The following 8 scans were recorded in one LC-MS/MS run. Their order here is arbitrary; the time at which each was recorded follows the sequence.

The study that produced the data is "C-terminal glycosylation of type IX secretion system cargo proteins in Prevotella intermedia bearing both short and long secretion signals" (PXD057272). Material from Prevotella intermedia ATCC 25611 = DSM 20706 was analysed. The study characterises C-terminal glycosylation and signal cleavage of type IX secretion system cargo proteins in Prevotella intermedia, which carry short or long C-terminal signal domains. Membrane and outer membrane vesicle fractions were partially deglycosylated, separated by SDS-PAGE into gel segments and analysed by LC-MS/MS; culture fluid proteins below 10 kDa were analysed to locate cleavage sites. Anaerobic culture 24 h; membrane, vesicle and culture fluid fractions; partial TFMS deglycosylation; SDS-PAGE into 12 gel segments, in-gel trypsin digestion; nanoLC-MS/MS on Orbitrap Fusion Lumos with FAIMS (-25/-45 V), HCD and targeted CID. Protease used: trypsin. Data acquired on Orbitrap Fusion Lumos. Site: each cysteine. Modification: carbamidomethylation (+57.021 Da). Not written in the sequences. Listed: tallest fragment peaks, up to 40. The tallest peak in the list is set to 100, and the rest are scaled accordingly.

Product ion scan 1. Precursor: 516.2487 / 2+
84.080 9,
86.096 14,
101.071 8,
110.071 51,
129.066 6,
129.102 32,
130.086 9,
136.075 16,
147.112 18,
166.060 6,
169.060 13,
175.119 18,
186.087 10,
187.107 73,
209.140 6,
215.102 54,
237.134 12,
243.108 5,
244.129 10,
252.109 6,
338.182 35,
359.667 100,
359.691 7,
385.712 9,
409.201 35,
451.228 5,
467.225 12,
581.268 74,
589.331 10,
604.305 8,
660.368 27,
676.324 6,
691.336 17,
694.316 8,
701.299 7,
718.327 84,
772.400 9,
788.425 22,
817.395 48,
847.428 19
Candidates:
#1 DVVHNEYR: 0.99
Peak identities: 359.667 y5²⁺, 718.327 y5, 581.268 y4, 187.107 a2, 215.102 b2, 110.071 H immonium, 817.395 y6, 409.201 y6²⁺, 338.182 y2, 175.119 y1, 136.075 Y immonium, 467.225 y3, 237.134 internal VH, 694.316 b6, 701.299 y5-NH3, 209.140 internal VH-CO, 252.109 internal HN, 451.228 b4
Further peaks fit a co-eluting peptide: SGVQAANSGIK, 2+, precursor 516.28. Ions: 147.112 y1, 244.129 b3, 589.331 y6, 660.368 y7, 788.425 y8
Recorded at 20.9 min

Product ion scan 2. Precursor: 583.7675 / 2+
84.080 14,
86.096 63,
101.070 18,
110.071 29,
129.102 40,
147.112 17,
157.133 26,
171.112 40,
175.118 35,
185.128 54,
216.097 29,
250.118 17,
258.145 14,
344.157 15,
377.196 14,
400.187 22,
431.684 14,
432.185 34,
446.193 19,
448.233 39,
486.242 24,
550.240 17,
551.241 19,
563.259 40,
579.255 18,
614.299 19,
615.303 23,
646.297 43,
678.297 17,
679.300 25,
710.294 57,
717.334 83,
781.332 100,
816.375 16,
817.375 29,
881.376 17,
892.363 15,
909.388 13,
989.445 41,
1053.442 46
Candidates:
#1 IGSQAM[Oxidation]DAMAR: 0.99
Peak identities: 781.332 y7, 717.334 y7-CH4SO, 86.096 L/I immonium, 710.294 y6, 1053.442 y10, 646.297 y6-CH4SO, 989.445 y10-CH4SO, 171.112 b2, 563.259 y5, 448.233 y4, 175.118 y1, 216.097 internal SQ, 446.193 y8-H2O²⁺, 101.070 Q immonium, 892.363 y8-NH3, 344.157 internal GSQA, 258.145 b3, 377.196 y3, 909.388 y8
Recorded at 23.0 min

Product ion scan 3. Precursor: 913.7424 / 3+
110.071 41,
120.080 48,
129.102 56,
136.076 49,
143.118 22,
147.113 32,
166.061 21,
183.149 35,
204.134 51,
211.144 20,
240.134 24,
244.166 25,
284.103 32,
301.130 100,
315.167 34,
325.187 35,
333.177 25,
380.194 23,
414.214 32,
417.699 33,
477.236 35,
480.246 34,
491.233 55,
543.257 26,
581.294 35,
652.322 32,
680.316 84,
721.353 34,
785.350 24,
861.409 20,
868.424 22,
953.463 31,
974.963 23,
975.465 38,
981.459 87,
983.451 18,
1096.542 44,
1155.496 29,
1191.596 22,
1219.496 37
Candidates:
#1 YHLEHPGFPLNSQGDDFGM[Oxidation]TFEGK: 0.99
Peak identities: 301.130 b2, 981.459 b8, 680.316 b5, 129.102 y1-H2O, 491.233 b8²⁺, 204.134 y2, 136.076 Y immonium, 120.080 F immonium, 110.071 H immonium, 1219.496 y11, 581.294 y5, 183.149 internal PL-CO, 325.187 internal PLN, 480.246 y4, 721.353 y7-CH4SO, 315.167 y3-H2O, 417.699 b7²⁺, 652.322 a5, 414.214 b3, 147.113 y1, 953.463 a8, 1155.496 y11-CH4SO, 543.257 b4, 333.177 y3, 785.350 y7, 380.194 internal HLE, 1191.596 b10, 868.424 y8-CH4SO, 211.144 internal PL, 983.451 y9-CH4SO
Recorded at 39.6 min

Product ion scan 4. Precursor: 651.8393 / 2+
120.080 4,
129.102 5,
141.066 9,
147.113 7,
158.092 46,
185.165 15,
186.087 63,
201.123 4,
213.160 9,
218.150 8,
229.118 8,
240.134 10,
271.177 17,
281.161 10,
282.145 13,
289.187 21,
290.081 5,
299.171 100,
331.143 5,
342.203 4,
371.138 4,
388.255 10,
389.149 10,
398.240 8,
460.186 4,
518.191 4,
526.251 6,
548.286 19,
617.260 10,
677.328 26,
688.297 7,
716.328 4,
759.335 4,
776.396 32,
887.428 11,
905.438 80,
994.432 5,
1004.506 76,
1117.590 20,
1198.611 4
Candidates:
#1 NALVEVECVAAK: 0.99
Peak identities: 299.171 b3, 905.438 y8, 1004.506 y9, 186.087 b2, 158.092 a2, 776.396 y7, 677.328 y6, 289.187 y3, 1117.590 y10, 548.286 y5, 271.177 a3, 185.165 internal LV-CO, 282.145 b3-NH3, 887.428 y8-H2O, 388.255 y4, 281.161 b3-H2O, 389.149 internal VEC, 213.160 internal LV, 398.240 b4, 229.118 internal VE, 218.150 y2, 147.113 y1, 331.143 internal CVA, 290.081 internal EC, 129.102 y1-H2O, 460.186 internal ECVA, 342.203 internal LVE, 201.123 y2-NH3, 371.138 internal VEC-H2O, 518.191 internal EVEC
Recorded at 35.3 min

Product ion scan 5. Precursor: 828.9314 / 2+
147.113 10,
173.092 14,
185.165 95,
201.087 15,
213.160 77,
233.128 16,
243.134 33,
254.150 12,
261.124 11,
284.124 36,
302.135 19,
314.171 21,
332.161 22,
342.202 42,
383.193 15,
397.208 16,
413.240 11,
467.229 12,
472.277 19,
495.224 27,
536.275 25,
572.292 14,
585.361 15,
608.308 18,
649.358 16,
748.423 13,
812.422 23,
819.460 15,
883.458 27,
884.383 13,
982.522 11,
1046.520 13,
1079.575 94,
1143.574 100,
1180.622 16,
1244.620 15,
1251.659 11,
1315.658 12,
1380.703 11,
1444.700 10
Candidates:
#1 VLEATPYAYIM[Oxidation]ELK: 0.99
Peak identities: 1143.574 y9, 185.165 a2, 1079.575 y9-CH4SO, 213.160 b2, 342.202 b3, 284.124 internal EAT-H2O, 243.134 internal LE, 495.224 internal PYAY, 883.458 y7, 536.275 y4, 812.422 y6, 332.161 internal PYA, 314.171 internal LEA, 302.135 internal EAT, 472.277 y4-CH4SO, 608.308 internal PYAYI, 1180.622 y10-CH4SO, 649.358 y5, 233.128 internal PY-CO, 819.460 y7-CH4SO, 201.087 internal EA, 1244.620 y10, 585.361 y5-CH4SO, 572.292 y9²⁺, 173.092 internal AT, 1046.520 y8, 748.423 y6-CH4SO, 1315.658 y11, 1251.659 y11-CH4SO, 413.240 b4, 261.124 internal PY, 1380.703 y12-CH4SO, 982.522 y8-CH4SO, 1444.700 y12, 147.113 y1
Recorded at 47.3 min

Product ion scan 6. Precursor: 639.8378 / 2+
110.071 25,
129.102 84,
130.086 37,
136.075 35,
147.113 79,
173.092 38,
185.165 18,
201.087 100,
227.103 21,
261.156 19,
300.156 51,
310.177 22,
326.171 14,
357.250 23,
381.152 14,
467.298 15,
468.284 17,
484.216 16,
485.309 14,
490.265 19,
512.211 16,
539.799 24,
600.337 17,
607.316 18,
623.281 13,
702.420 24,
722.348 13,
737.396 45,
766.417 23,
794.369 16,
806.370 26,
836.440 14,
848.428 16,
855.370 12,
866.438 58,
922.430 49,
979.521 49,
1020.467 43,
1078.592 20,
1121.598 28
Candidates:
#1 AEVIEHDQPIK: 0.99
Peak identities: 201.087 b2, 129.102 y1-H2O, 147.113 y1, 866.438 y7, 300.156 b3, 979.521 y8, 922.430 b8, 737.396 y6, 173.092 a2, 130.086 y1-NH3, 110.071 H immonium, 539.799 y9²⁺, 357.250 y3, 1078.592 y9, 490.265 y8²⁺, 600.337 y5, 468.284 y4-NH3, 848.428 y7-H2O, 794.369 b7, 467.298 y4-H2O, 381.152 internal HDQ, 485.309 y4
Recorded at 23.3 min

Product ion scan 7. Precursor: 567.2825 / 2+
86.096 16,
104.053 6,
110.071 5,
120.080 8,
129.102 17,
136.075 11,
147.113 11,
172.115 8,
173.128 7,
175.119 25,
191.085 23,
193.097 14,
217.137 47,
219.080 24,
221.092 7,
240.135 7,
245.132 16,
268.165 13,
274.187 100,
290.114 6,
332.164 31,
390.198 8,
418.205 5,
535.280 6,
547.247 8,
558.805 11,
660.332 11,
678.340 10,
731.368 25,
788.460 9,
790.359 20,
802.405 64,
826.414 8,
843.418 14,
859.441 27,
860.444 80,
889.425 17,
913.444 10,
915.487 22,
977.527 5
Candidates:
#1 M[Oxidation]AIAALENER: 0.99
Peak identities: 802.405 y7, 332.164 b3, 175.119 y1, 731.368 y6, 219.080 b2, 191.085 a2, 915.487 y8, 86.096 L/I immonium, 268.165 b3-CH4SO, 660.332 y5, 547.247 y4, 104.053 M immonium, 418.205 y3
Recorded at 27.9 min

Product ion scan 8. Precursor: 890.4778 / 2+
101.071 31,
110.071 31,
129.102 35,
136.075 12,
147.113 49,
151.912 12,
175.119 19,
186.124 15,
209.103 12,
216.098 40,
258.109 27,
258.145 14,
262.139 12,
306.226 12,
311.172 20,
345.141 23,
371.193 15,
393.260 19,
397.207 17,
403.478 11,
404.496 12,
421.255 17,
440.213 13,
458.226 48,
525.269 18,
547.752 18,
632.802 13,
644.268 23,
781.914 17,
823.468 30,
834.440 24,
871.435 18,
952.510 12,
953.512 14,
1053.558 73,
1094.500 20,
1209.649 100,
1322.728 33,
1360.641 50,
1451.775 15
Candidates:
#1 ISQELGVTEGKLQSYK: 0.99
Peak identities: 1209.649 y11, 1053.558 y9, 147.113 y1, 458.226 b4, 216.098 internal SQ, 129.102 y1-H2O, 1322.728 y12, 101.071 Q immonium, 823.468 y7, 258.109 internal QE, 345.141 internal SQE, 311.172 b3-H2O, 525.269 y4, 781.914 y14-NH3²⁺, 397.207 y3, 371.193 internal QEL, 186.124 internal GK, 1451.775 y13, 258.145 internal GVT, 953.512 y8+i, 440.213 b4-H2O, 136.075 Y immonium, 952.510 y8
Recorded at 30.8 min